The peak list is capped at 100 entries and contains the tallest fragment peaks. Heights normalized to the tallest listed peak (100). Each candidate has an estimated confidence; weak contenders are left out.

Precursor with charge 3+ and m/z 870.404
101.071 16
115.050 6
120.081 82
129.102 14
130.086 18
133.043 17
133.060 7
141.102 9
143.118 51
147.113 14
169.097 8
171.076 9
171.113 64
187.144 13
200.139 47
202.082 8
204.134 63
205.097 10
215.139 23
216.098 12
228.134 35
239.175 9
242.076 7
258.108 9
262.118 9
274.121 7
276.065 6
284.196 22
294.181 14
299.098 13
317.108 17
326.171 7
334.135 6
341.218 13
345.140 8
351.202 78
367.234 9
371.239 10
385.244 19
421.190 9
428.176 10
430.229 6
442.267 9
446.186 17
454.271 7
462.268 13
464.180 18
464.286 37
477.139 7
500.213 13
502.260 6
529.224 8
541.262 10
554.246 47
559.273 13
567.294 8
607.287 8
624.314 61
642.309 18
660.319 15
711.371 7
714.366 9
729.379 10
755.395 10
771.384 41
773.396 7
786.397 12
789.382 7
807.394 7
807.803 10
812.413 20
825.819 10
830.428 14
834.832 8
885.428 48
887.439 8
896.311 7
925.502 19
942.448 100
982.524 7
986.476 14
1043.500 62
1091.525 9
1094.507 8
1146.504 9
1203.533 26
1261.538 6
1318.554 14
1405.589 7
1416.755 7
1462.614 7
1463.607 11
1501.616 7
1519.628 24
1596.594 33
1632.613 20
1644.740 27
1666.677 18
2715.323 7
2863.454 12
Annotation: no ion series assigned
Top hit: unknown
Observed mass: 2608.190 Da

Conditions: The biological source of the sample is Mus musculus. The proteins were cleaved with trypsin. Data acquired on Q Exactive.